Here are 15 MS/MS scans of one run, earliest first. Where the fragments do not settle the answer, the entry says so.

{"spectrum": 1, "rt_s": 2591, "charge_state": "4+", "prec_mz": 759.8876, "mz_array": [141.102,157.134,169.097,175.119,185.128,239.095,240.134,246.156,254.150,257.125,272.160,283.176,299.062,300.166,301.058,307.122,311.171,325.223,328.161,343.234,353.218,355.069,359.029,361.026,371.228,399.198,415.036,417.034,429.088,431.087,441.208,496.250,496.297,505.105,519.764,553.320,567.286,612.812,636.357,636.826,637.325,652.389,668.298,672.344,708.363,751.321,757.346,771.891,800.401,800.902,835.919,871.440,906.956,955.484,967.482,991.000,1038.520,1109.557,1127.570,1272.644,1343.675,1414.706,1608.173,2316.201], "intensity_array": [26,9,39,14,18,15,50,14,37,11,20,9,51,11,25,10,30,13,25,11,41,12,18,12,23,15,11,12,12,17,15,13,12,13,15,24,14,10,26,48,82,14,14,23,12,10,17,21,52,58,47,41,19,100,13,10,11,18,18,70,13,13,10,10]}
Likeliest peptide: LASVPSGGAASSAAPAAAGGAAAPAAEEK[GG]KEEK, probability 0.50; or LASVPSGGAASSAAPAAAGGAAAPAAEEKK[GG]EEK, probability 0.40
Taxon: Phaffia rhodozyma
Peaks accounted for for the first candidate:
| m/z | ion |
|---|---|
| 141.10 | int. AP-CO |
| 157.13 | a2 |
| 169.10 | int. AP |
| 185.13 | b2 |
| 240.13 | int. AAP |
| 254.15 | b3-H2O |
| 257.13 | int. GGAA |
| 272.16 | b3 |
| 311.17 | int. AAPA |
| 343.23 | a4 |
| 353.22 | b4-H2O |
| 371.23 | b4 |
| 441.21 | int. PSGGAA |
| 636.83 | y10++ |
| 637.33 | y19+++ |
| 672.34 | y11++ |
| 771.89 | y14++ |
| 800.40 | y15++ |
| 800.90 | y15++ M+1 |
| 835.92 | y16++ |
| 871.44 | y17++ |
| 906.96 | y18++ |
| 955.48 | y19++ |
| 967.48 | b12-H2O |
| 991.00 | y20++ |
| 1038.52 | b13-H2O |
| 1109.56 | b14-H2O |
| 1127.57 | b14 |
| 1272.64 | y10 |
| 1343.68 | y11 |
| 1414.71 | y12 |

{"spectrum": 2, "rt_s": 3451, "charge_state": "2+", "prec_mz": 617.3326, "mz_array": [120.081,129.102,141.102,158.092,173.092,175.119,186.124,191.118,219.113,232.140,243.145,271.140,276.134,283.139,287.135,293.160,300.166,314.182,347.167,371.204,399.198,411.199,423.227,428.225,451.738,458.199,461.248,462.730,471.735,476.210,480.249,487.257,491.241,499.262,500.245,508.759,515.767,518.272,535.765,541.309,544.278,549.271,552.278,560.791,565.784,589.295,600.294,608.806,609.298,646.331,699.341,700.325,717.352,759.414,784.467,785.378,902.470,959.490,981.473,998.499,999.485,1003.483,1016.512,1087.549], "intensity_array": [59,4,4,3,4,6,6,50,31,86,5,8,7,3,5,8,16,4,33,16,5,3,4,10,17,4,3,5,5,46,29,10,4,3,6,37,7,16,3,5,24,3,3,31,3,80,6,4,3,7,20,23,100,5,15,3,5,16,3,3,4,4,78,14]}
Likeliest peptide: TANYPLLTGQR, probability 0.90
Calculated monoisotopic mass: 1232.6513 Da
Taxon: Phaffia rhodozyma
Peaks accounted for:
| m/z | ion |
|---|---|
| 158.09 | y1-NH3 |
| 173.09 | b2 |
| 175.12 | y1 |
| 287.14 | b3 |
| 461.25 | y4 |
| 784.47 | y7 |

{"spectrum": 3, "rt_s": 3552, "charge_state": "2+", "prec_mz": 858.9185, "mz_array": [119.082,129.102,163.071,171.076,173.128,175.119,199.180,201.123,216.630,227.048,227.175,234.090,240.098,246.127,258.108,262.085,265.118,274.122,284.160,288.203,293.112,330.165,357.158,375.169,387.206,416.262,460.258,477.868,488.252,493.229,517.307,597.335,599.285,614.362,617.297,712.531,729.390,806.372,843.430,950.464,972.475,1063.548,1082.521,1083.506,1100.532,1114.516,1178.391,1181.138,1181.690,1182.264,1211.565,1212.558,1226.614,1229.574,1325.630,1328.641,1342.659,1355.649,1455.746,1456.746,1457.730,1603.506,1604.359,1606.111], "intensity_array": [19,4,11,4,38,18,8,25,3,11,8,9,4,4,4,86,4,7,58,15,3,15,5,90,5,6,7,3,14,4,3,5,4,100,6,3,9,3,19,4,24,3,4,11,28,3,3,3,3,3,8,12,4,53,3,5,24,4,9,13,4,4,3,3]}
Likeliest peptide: TC[Carbamidomethyl]LIEQENDPTQLR, probability 0.99
Calculated monoisotopic mass: 1715.8148 Da
Taxon: Phaffia rhodozyma
Peaks accounted for:
| m/z | ion |
|---|---|
| 175.12 | y1 |
| 199.18 | int. LI-CO |
| 227.18 | int. LI |
| 234.09 | a2 |
| 240.10 | int. EQ-H2O |
| 246.13 | int. C[Carbamidomethyl]L-CO |
| 258.11 | int. EQ |
| 262.09 | b2 |
| 274.12 | int. C[Carbamidomethyl]L |
| 288.20 | y2 |
| 357.16 | b3-H2O |
| 375.17 | b3 |
| 387.21 | int. C[Carbamidomethyl]LI |
| 416.26 | y3 |
| 460.26 | a4 |
| 488.25 | b4 |
| 517.31 | y4 |
| 597.34 | y5-NH3 |
| 599.29 | b5-H2O |
| 614.36 | y5 |
| 617.30 | b5 |
| 729.39 | y6 |
| 843.43 | y7 |
| 972.48 | y8 |
| 1082.52 | y9-H2O |
| 1083.51 | y9-NH3 |
| 1100.53 | y9 |
| 1211.57 | y10-H2O |
| 1212.56 | y10-NH3 |
| 1229.57 | y10 |
| 1325.63 | y11-NH3 |
| 1342.66 | y11 |
| 1455.75 | y12 |
| 1456.75 | y12 M+1 |

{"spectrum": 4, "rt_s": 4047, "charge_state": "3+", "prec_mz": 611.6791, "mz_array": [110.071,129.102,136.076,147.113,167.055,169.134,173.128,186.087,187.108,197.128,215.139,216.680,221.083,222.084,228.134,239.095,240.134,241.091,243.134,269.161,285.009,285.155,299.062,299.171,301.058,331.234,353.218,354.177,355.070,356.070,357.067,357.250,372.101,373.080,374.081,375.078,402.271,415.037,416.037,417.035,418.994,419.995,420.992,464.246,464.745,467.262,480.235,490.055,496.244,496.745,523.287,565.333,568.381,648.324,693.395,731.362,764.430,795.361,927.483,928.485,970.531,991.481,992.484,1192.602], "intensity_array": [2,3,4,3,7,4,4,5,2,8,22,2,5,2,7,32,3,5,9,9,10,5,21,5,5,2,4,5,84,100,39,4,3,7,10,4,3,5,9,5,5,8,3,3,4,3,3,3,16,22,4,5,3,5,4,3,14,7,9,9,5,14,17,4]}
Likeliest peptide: K[GG]VLISGSGNVAQYAALK, probability 0.90
Calculated monoisotopic mass: 1832.0156 Da
Taxon: Phaffia rhodozyma
Peaks accounted for:
| m/z | ion |
|---|---|
| 129.10 | y1-H2O |
| 136.08 | imm(Y) |
| 147.11 | y1 |
| 331.23 | y3 |
| 402.27 | y4 |
| 565.33 | y5 |
| 568.38 | b4 |
| 693.40 | y6 |
| 764.43 | y7 |
| 970.53 | b9 |

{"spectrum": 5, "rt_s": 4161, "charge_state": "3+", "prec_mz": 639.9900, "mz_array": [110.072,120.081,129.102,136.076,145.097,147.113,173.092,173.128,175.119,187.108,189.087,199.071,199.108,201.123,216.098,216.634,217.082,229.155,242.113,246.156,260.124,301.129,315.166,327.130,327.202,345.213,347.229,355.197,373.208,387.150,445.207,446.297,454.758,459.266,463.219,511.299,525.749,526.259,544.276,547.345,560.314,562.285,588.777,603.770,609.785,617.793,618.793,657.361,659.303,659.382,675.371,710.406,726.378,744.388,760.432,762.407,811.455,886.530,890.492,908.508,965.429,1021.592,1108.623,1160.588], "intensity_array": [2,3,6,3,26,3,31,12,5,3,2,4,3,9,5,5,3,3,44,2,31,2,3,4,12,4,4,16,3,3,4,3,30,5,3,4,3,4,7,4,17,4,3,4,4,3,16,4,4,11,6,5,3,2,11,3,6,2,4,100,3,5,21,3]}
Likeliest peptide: DTQSQVVGDDLTVTNVAR, probability 0.90
Calculated monoisotopic mass: 1916.9439 Da
Taxon: Phaffia rhodozyma
Peaks accounted for:
| m/z | ion |
|---|---|
| 175.12 | y1 |
| 189.09 | a2 |
| 199.07 | b2-H2O |
| 217.08 | b2 |
| 246.16 | y2 |
| 327.13 | b3-H2O |
| 459.27 | y4 |
| 560.31 | y5 |
| 659.30 | b6 |
| 659.38 | y6 |
| 760.43 | y7 |
| 1160.59 | y11 |
Probably co-isolated: TASLPTYTVLSK, 2+, precursor 640.86. Ions: y1 147.11, b2 173.09, b3 260.12, y3 347.23, b4 373.21, y4 446.30, y5 547.35, y6 710.41, y7 811.46, y8 908.51, y9 1021.59, y10 1108.62

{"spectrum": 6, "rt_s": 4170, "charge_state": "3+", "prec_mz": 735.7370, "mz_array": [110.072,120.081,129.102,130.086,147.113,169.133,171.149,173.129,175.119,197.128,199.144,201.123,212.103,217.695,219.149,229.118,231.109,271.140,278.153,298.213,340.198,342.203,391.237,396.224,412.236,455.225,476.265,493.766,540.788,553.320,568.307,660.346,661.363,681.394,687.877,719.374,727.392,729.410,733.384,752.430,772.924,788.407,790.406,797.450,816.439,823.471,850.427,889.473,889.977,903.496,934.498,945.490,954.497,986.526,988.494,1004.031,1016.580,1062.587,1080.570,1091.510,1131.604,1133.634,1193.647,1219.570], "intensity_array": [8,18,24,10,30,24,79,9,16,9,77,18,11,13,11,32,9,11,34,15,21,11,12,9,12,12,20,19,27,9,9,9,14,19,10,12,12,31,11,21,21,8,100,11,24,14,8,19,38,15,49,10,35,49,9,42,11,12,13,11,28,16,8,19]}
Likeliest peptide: VVVEFSSPNIAKPFHAGHLR, probability 0.99
Calculated monoisotopic mass: 2204.1855 Da
Taxon: Phaffia rhodozyma
Peaks accounted for:
| m/z | ion |
|---|---|
| 110.07 | imm(H) |
| 120.08 | imm(F) |
| 171.15 | a2 |
| 175.12 | y1 |
| 199.14 | b2 |
| 298.21 | b3 |
| 396.22 | int. PNIA |
| 553.32 | y5 |
| 729.41 | y13++ |
| 772.92 | y14++ |
| 816.44 | y15++ |
| 889.98 | y16++ |
| 934.50 | y8 |
| 945.49 | y17-H2O++ |
| 954.50 | y17++ |
| 1004.03 | y18++ |
| 1062.59 | y9 |
| 1133.63 | y10 |
Probably co-isolated: VFYHLQTSDQPVGTNELTR, 3+, precursor 735.70. Ions: b5 660.35, y6 733.38, b6 788.41, y7 790.41, y8 889.47, y9 986.53, b9 1091.51, b10 1219.57

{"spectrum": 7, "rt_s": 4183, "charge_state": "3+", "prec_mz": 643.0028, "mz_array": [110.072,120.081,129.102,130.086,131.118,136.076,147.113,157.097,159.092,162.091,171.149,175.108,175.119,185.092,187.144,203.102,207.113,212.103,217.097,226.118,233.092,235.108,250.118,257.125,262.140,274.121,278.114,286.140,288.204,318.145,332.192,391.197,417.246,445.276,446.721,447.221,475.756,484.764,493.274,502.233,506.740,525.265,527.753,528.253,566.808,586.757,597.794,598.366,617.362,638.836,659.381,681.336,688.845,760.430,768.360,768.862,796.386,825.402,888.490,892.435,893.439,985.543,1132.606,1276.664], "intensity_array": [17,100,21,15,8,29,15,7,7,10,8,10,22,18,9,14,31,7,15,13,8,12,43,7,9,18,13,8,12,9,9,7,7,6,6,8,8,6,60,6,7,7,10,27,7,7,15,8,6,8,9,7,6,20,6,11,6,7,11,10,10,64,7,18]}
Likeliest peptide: FSTTTIGSFPQTK[GG]EIR, probability 0.99
Calculated monoisotopic mass: 1925.9847 Da
Taxon: Phaffia rhodozyma
Peaks accounted for:
| m/z | ion |
|---|---|
| 120.08 | imm(F) |
| 175.11 | int. TT-CO |
| 175.12 | y1 |
| 185.09 | int. TT-H2O |
| 203.10 | int. TT |
| 207.11 | a2 |
| 217.10 | b2-H2O |
| 226.12 | int. PQ |
| 235.11 | b2 |
| 288.20 | y2 |
| 318.15 | b3-H2O |
| 417.25 | y3 |
| 484.76 | y7-NH3++ |
| 493.27 | y7++ |
| 566.81 | y8++ |
| 638.84 | y10++ |
| 659.38 | y4 |
| 760.43 | y5 |
| 888.49 | y6 |
| 985.54 | y7 |
| 1132.61 | y8 |
| 1276.66 | y10 |

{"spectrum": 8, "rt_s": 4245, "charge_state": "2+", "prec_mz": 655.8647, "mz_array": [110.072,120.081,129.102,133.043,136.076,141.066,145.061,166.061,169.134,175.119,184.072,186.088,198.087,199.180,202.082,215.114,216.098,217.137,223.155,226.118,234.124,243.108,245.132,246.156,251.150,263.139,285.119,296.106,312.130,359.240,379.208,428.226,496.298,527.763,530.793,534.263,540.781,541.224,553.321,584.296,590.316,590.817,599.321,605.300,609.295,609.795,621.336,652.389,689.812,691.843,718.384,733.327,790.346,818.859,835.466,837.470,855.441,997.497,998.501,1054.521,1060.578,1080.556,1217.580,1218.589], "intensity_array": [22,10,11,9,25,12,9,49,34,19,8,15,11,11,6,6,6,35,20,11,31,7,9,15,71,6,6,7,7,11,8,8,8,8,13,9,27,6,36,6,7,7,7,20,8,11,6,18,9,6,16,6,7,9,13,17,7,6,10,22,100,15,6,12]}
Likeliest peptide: IHPQTIIEGFR, probability 0.99
Calculated monoisotopic mass: 1309.7143 Da
Taxon: Phaffia rhodozyma
Peaks accounted for:
| m/z | ion |
|---|---|
| 110.07 | imm(H) |
| 120.08 | imm(F) |
| 175.12 | y1 |
| 223.16 | a2 |
| 251.15 | b2 |
| 379.21 | y3 |
| 530.79 | y9++ |
| 590.32 | y10-H2O++ |
| 590.82 | y10-H2O++ M+1 |
| 599.32 | y10++ |
| 621.34 | y5 |
| 835.47 | y7 |
| 1060.58 | y9 |
Probably co-isolated: GGAGSGGGSC[Carbamidomethyl]YGC[Carbamidomethyl]GQVGHLAR, 3+, precursor 655.62. Ions: b3 186.09, b4 243.11, y2 246.16, y3 359.24, y4 496.30, y5 553.32, y6 652.39, y8 837.47, y9 997.50, y10 1054.52, y11 1217.58

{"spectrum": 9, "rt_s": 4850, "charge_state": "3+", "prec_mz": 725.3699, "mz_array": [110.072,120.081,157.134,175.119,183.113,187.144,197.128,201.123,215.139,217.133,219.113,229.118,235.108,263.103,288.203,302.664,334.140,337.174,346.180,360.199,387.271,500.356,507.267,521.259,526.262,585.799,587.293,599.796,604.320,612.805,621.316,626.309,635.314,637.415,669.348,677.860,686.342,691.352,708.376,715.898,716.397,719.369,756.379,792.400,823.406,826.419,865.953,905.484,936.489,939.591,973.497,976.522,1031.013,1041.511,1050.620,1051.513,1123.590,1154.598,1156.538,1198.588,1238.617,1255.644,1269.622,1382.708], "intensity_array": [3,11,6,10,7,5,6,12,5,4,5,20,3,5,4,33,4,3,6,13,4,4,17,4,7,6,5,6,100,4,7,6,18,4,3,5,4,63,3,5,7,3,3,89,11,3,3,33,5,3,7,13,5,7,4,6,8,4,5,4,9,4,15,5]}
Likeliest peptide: LDSQK[GG]HIDFALTSPFGGAR, probability 0.99
Calculated monoisotopic mass: 2173.0916 Da
Taxon: Phaffia rhodozyma
Peaks accounted for:
| m/z | ion |
|---|---|
| 110.07 | imm(H) |
| 120.08 | imm(F) |
| 175.12 | y1 |
| 187.14 | int. LT-CO |
| 197.13 | int. LT-H2O |
| 201.12 | a2 |
| 215.14 | int. LT |
| 219.11 | int. FA |
| 229.12 | b2 |
| 235.11 | int. DF-CO |
| 263.10 | int. DF |
| 302.66 | y6++ |
| 334.14 | int. DFA |
| 337.17 | y7-H2O++ |
| 346.18 | y7++ |
| 360.20 | y4 |
| 507.27 | y5 |
| 526.26 | b8++ |
| 587.29 | y6-NH3 |
| 599.80 | b9++ |
| 604.32 | y6 |
| 626.31 | b10-H2O++ |
| 635.31 | b10++ |
| 686.34 | b5 |
| 691.35 | y7 |
| 719.37 | precursor-H2O+++ |
| 792.40 | y8 |
| 823.41 | b6 |
| 865.95 | y15++ |
| 905.48 | y9 |
| 936.49 | b7 |
| 973.50 | y17++ |
| 976.52 | y10 |
| 1031.01 | y18++ |
| 1051.51 | b8 |
| 1123.59 | y11 |
| 1198.59 | b9 |
| 1238.62 | y12 |
| 1269.62 | b10 |
| 1382.71 | b11 |

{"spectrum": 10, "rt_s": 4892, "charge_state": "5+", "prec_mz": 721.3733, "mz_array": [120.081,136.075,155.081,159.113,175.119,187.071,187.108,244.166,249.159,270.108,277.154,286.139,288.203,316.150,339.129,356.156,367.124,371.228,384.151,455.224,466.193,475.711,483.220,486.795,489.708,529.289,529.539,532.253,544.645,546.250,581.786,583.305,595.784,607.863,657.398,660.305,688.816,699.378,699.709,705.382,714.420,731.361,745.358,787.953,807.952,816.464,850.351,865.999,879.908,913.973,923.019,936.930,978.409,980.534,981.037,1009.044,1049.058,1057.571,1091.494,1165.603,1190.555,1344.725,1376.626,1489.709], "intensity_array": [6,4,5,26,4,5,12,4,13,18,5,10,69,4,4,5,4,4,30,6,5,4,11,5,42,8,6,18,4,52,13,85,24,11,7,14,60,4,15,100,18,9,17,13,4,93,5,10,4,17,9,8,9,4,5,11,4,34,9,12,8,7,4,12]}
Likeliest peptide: SVEMHHEQLVEGLPGDNVGFNVKNVSVKDIRR, probability 0.99
Calculated monoisotopic mass: 3601.8423 Da
Peaks accounted for:
| m/z | ion |
|---|---|
| 120.08 | imm(F) |
| 155.08 | int. PG |
| 159.11 | a2 |
| 175.12 | y1 |
| 187.07 | int. EG |
| 187.11 | b2 |
| 270.11 | int. PGD |
| 286.14 | int. VEG |
| 316.15 | b3 |
| 384.15 | int. PGDN |
| 483.22 | int. PGDNV |
| 486.80 | y8++ |
| 489.71 | b8++ |
| 544.65 | y14+++ |
| 546.25 | b9++ |
| 595.78 | b10++ |
| 607.86 | y10++ |
| 657.40 | y11++ |
| 660.31 | b11++ |
| 688.82 | b12++ |
| 705.38 | y19+++ |
| 714.42 | y12++ |
| 745.36 | b13++ |
| 787.95 | y13++ |
| 807.95 | y14-NH3++ |
| 816.46 | y14++ |
| 850.35 | b7 |
| 866.00 | y15++ |
| 879.91 | b16++ |
| 923.02 | y16++ |
| 936.93 | b17++ |
| 978.41 | b8 |
| 980.53 | y17++ |
| 981.04 | y17++ M+1 |
| 1009.04 | y18++ |
| 1049.06 | y19-NH3++ |
| 1057.57 | y19++ |
| 1091.49 | b9 |
| 1190.56 | b10 |
| 1376.63 | b12 |
| 1489.71 | b13 |

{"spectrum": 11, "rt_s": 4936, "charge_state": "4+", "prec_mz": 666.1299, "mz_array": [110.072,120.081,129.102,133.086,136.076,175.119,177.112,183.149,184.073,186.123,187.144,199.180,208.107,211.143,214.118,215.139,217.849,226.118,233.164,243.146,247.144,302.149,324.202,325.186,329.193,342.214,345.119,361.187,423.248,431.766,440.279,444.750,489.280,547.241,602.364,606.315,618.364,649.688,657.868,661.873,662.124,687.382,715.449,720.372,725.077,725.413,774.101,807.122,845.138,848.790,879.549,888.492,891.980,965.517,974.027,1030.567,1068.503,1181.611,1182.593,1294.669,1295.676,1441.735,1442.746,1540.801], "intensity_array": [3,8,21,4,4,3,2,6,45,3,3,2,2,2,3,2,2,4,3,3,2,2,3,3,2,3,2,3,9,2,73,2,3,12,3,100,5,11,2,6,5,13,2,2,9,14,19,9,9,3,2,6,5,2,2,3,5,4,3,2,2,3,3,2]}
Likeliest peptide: KNVFIIGATNRPDQLDPALLRPGR, probability 0.90
Calculated monoisotopic mass: 2660.4875 Da
Taxon: Phaffia rhodozyma
Peaks accounted for:
| m/z | ion |
|---|---|
| 120.08 | imm(F) |
| 175.12 | y1 |
| 186.12 | int. NV-CO |
| 214.12 | int. NV |
| 226.12 | b2-NH3 |
| 243.15 | b2 |
| 247.14 | int. VF |
| 324.20 | b3-H2O |
| 325.19 | b3-NH3 |
| 329.19 | y3 |
| 342.21 | b3 |
| 361.19 | int. NVF |
| 431.77 | y8-NH3++ |
| 440.28 | y8++ |
| 489.28 | b4 |
| 602.36 | b5 |
| 618.36 | y11++ |
| 649.69 | y18+++ |
| 661.87 | precursor-NH3++++ |
| 662.12 | precursor-NH3++++ M+1 |
| 687.38 | y19+++ |
| 715.45 | b6 |
| 725.08 | y20+++ |
| 725.41 | y20+++ M+1 |
| 774.10 | y21+++ |
| 807.12 | y22+++ |
| 845.14 | y23+++ |
| 879.55 | y8 |
| 891.98 | b16++ |
| 965.52 | y18-NH3++ |
| 974.03 | y18++ |
| 1030.57 | y19++ |

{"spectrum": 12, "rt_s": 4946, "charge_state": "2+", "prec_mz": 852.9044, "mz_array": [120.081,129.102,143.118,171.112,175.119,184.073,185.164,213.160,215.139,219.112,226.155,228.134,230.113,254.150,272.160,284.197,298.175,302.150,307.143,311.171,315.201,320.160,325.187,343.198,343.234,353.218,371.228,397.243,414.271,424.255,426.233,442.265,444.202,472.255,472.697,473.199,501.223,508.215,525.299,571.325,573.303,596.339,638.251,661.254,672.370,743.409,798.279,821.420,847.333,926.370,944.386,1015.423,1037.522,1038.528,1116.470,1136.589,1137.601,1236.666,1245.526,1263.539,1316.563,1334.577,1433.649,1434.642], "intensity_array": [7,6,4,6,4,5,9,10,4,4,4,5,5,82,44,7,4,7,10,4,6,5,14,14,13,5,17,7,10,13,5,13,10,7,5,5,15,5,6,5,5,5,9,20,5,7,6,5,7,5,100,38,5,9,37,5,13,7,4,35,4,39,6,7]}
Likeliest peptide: GTLVAFTAPWC[Carbamidomethyl]GHC[Carbamidomethyl]K, probability 0.99
Calculated monoisotopic mass: 1703.7912 Da
Taxon: Phaffia rhodozyma
Peaks accounted for:
| m/z | ion |
|---|---|
| 120.08 | imm(F) |
| 129.10 | y1-H2O |
| 143.12 | int. VA-CO |
| 171.11 | int. VA |
| 185.16 | int. LV-CO |
| 213.16 | int. LV |
| 215.14 | int. TL |
| 219.11 | int. AF |
| 254.15 | b3-H2O |
| 272.16 | b3 |
| 284.20 | int. LVA |
| 302.15 | int. AFT-H2O |
| 307.14 | y2 |
| 320.16 | int. AFT |
| 343.23 | a4 |
| 353.22 | b4-H2O |
| 371.23 | b4 |
| 414.27 | a5 |
| 424.26 | b5-H2O |
| 442.27 | b5 |
| 444.20 | y3 |
| 472.70 | y7++ |
| 473.20 | y7++ M+1 |
| 501.22 | y4 |
| 508.22 | y8++ |
| 571.33 | b6-H2O |
| 638.25 | int. PWC[Carbamidomethyl]GH |
| 661.25 | y5 |
| 672.37 | b7-H2O |
| 743.41 | b8-H2O |
| 798.28 | int. PWC[Carbamidomethyl]GHC[Carbamidomethyl] |
| 847.33 | y6 |
| 944.39 | y7 |
| 1015.42 | y8 |
| 1116.47 | y9 |
| 1245.53 | y10-H2O |
| 1263.54 | y10 |
| 1316.56 | y11-H2O |
| 1334.58 | y11 |
| 1433.65 | y12 |
| 1434.64 | y12 M+1 |

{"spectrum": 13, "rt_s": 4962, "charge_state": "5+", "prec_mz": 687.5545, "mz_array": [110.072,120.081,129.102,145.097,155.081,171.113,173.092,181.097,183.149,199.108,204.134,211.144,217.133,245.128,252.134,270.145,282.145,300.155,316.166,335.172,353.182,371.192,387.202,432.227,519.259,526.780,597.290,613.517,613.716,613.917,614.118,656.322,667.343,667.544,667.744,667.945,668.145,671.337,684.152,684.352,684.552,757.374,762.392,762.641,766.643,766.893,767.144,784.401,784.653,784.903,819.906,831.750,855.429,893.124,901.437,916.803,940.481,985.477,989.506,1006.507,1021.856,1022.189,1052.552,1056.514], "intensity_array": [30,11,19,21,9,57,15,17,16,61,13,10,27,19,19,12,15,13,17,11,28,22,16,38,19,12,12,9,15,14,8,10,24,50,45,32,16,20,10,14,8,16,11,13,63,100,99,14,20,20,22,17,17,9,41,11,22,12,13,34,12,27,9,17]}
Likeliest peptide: TPTAPFAAIAHESKPIYGIQFHAEVTHSPMGK, probability 0.99
Calculated monoisotopic mass: 3432.7289 Da
Taxon: Phaffia rhodozyma
Peaks accounted for:
| m/z | ion |
|---|---|
| 110.07 | imm(H) |
| 120.08 | imm(F) |
| 129.10 | y1-H2O |
| 145.10 | int. TA-CO |
| 155.08 | int. TA-H2O |
| 171.11 | a2 |
| 173.09 | int. TA |
| 181.10 | b2-H2O |
| 183.15 | int. PI-CO |
| 199.11 | b2 |
| 204.13 | y2 |
| 211.14 | int. PI |
| 217.13 | int. PF-CO |
| 245.13 | int. PF |
| 252.13 | int. PTA-H2O |
| 270.15 | int. PTA |
| 282.15 | b3-H2O |
| 300.16 | b3 |
| 316.17 | int. APF |
| 335.17 | y3 |
| 353.18 | b4-H2O |
| 371.19 | b4 |
| 387.20 | int. APFA |
| 432.23 | y4 |
| 519.26 | y5 |
| 597.29 | y11++ |
| 656.32 | y6 |
| 667.34 | y31^5 |
| 667.54 | y31^5 M+1 |
| 667.74 | y31^5 M+2 |
| 667.95 | y31^5 M+3 |
| 671.34 | y18+++ |
| 684.15 | precursor-NH3^5 |
| 684.35 | precursor-NH3^5 M+1 |
| 684.55 | precursor-NH3^5 M+2 |
| 819.91 | y15++ |
| 831.75 | y22+++ |
| 855.43 | y23+++ |
| 893.12 | b25+++ |
| 901.44 | y16++ |
| 916.80 | y25+++ |
| 940.48 | y26+++ |
| 985.48 | y9 |
| 989.51 | y27+++ |
| 1006.51 | y18++ |
| 1021.86 | y28+++ |
| 1022.19 | y28+++ M+1 |
| 1056.51 | y10 |

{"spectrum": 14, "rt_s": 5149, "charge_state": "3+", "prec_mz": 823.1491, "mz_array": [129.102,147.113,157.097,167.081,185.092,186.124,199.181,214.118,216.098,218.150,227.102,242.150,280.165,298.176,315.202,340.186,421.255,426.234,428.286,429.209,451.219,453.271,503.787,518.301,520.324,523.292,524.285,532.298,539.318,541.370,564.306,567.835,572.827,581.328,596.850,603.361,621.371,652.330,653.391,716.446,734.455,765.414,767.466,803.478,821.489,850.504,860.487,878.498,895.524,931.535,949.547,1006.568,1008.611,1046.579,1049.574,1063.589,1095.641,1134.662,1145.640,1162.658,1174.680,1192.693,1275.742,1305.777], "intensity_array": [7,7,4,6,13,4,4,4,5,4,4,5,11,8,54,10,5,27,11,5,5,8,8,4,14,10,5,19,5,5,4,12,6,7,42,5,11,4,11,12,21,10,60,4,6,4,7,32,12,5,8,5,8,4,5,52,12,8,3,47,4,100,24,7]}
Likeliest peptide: LLGHVTISQGGVLPSIQPELLPAK, probability 0.99
Calculated monoisotopic mass: 2466.4210 Da
Peaks accounted for:
| m/z | ion |
|---|---|
| 129.10 | y1-H2O |
| 147.11 | y1 |
| 157.10 | int. GV |
| 167.08 | int. PS-H2O |
| 185.09 | int. PS |
| 199.18 | a2 |
| 214.12 | int. GGV |
| 216.10 | int. SQ |
| 218.15 | y2 |
| 227.10 | int. PE |
| 242.15 | int. IQ |
| 298.18 | y3-NH3 |
| 315.20 | y3 |
| 340.19 | int. PEL |
| 421.26 | b4 |
| 426.23 | int. PSIQ |
| 428.29 | y4 |
| 453.27 | int. PELL |
| 503.79 | b10++ |
| 520.32 | b5 |
| 523.29 | b11-H2O++ |
| 532.30 | b11++ |
| 539.32 | y10-H2O++ |
| 541.37 | y5 |
| 572.83 | b12-H2O++ |
| 596.85 | y11++ |
| 603.36 | b6-H2O |
| 621.37 | b6 |
| 652.33 | int. PSIQPE |
| 653.39 | y12++ |
| 716.45 | b7-H2O |
| 734.46 | b7 |
| 767.47 | y7 |
| 803.48 | b8-H2O |
| 821.49 | b8 |
| 878.50 | y8-NH3 |
| 895.52 | y8 |
| 931.54 | b9-H2O |
| 949.55 | b9 |
| 1006.57 | b10 |
| 1008.61 | y9 |
| 1063.59 | b11 |
| 1095.64 | y10 |
| 1134.66 | a12 |
| 1145.64 | b12-NH3 |
| 1162.66 | b12 |
| 1174.68 | y11-H2O |
| 1192.69 | y11 |
| 1275.74 | b13 |
| 1305.78 | y12 |

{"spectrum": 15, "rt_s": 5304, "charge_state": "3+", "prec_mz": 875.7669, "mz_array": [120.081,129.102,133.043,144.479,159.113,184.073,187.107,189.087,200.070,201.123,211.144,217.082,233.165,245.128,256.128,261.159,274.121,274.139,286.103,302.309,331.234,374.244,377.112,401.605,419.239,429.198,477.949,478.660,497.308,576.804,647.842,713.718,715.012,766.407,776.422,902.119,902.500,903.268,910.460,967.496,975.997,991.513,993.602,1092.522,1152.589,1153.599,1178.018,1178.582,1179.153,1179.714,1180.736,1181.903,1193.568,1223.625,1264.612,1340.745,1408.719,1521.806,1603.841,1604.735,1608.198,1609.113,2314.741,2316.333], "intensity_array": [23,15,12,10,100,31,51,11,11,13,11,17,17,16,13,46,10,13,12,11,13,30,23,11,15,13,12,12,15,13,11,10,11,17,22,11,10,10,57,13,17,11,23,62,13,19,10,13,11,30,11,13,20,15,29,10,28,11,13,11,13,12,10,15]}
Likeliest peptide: SVSEC[Carbamidomethyl]LADELINAAK[GG]GSSNSFAIK, probability 0.90
Calculated monoisotopic mass: 2624.2752 Da
Taxon: Phaffia rhodozyma
Peaks accounted for:
| m/z | ion |
|---|---|
| 120.08 | imm(F) |
| 129.10 | y1-H2O |
| 133.04 | imm(C(cam)) |
| 159.11 | a2 |
| 187.11 | b2 |
| 256.13 | b3-H2O |
| 274.14 | b3 |
| 331.23 | y3 |
| 377.11 | int. SEC[Carbamidomethyl] |
| 429.20 | int. LADE |
| 576.80 | y10++ |
| 647.84 | y12++ |
| 766.41 | y7 |
| 910.46 | y9 |
| 1152.59 | y10 |
| 1153.60 | y10 M+1 |
| 1223.63 | y11 |
| 1408.72 | y13 |
| 1521.81 | y14 |

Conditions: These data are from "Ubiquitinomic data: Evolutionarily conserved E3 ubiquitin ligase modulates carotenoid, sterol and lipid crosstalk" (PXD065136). Organism(s): Phaffia rhodozyma. Conditions of this sample: strain: CBS 6938; genotype: wild type; material: cells; time: 12 h culture; extract: K-ε-GG ubiquitin remnant peptide enrichment. Proteolysis was carried out with trypsin. Fragmentation: HCD; instrument: Q Exactive HF-X.